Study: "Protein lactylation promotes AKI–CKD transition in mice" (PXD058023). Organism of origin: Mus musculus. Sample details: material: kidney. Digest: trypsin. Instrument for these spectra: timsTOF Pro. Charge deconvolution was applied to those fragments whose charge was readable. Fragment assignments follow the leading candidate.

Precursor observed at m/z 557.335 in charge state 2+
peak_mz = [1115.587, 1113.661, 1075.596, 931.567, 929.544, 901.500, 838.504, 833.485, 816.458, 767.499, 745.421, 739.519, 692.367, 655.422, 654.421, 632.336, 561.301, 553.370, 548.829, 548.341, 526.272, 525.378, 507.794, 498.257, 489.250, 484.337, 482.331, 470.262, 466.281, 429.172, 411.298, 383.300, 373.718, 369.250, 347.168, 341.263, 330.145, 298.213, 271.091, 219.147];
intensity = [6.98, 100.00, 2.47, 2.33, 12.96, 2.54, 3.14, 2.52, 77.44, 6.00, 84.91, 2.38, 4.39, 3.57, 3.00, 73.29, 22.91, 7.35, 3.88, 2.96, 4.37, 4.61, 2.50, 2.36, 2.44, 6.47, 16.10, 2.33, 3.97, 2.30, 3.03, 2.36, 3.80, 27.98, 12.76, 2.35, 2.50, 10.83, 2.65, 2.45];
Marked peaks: 1113.661 prec, 745.421 y6, 816.458 y7, 632.336 y5, 369.250 b4, 561.301 y4, 482.331 b5, 929.544 y8, 347.168 y3, 298.213 b3, 553.370 b6, 767.499 b7, 525.378 a6, 548.829 prec-NH3 2+, 411.298 int LLAL, 330.145 y3-NH3
Putative peptide: ALLALAK[hydroxyisobutyryl]GDR
Conf.: 0.90
Formula: C49H88N14O15
Bond coverage: 6 of 9
From protein: Annexin A1 (Anxa1, P10107)
Protein positions: 179-188
Neutral mass: 1112.655 Da